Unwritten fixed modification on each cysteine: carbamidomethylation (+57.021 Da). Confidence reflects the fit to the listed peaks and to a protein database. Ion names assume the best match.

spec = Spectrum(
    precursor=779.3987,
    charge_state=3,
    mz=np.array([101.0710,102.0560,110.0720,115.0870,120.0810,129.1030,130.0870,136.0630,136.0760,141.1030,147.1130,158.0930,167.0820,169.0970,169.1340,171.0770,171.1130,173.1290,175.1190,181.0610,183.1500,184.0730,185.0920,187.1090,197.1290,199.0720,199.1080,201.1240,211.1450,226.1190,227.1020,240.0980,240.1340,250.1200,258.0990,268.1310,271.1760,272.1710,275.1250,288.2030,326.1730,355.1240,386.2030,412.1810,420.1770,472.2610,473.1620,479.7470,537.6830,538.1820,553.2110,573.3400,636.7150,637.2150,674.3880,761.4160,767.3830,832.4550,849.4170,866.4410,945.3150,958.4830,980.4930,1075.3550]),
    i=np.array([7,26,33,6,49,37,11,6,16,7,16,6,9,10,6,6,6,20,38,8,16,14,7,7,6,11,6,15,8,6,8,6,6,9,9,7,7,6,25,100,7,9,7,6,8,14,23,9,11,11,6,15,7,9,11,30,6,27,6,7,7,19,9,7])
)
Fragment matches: y(1) at 147.1130; y(9) at 958.4830; y(9)^2 at 479.7470; b(7) at 767.3830; b(8) at 866.4410; b(9) at 980.4930; y(1)-H2O at 129.1030; y(1)-NH3 at 130.0870; b(3)-H2O^2 at 158.0930; b(8)-NH3 at 849.4170; imm Q at 101.0710; imm E at 102.0560; imm F at 120.0810
Suggested sequence: KFGATDFVNPSTLPEGQSVVDK
Confidence in the match: 60%
Also possible: none
Measured neutral mass: 2335.174 Da

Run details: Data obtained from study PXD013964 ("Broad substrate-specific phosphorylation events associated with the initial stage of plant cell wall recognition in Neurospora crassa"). Taxonomy: Neurospora crassa. The peptides result from digestion with trypsin. Instrument = Q Exactive.